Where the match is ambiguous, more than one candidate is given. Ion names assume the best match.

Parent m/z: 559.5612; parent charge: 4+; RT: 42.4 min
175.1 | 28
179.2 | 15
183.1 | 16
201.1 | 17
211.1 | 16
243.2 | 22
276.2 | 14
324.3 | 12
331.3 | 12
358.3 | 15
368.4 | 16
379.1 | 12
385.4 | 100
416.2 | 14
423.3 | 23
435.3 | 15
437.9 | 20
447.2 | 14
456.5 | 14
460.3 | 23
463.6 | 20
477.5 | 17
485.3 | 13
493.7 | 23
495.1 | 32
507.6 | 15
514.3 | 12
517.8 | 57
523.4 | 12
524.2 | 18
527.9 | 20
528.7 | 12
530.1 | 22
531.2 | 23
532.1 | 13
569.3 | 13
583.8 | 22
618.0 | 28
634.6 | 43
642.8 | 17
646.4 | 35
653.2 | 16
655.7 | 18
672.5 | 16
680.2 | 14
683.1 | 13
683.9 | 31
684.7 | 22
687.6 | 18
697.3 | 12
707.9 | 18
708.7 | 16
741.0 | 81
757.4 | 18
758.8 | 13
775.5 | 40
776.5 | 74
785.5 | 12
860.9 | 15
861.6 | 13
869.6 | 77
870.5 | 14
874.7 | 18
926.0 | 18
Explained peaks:
175.1 y_1
385.4 y_3
869.6 y_8
634.6 b_12++
683.9 b_13++
741.0 b_14++
776.5 b_15++
926.0 b_18++
870.5 y_8 isotope
First choice: IQSHKGVIGTM(+15.99)VVNAEGIPIR
Match probability: 0.40
Also possible: other (confidence 0.60)
Neutral mass: 2234.216 Da

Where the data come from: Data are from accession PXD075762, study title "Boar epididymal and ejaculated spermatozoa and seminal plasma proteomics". Species: Sus scrofa domesticus. Conditions of this sample: strain: Pietrain; material: epididymal spermatozoa; health: mature fertile; fraction: gel band 19; extract: SDS extraction, SDS-PAGE in-gel tryptic digest. The protease used was trypsin. The peptide ions were fragmented by CID; the mass spectrometer was LTQ Orbitrap Velos. The fragment scans are low resolution (about ±0.5 m/z).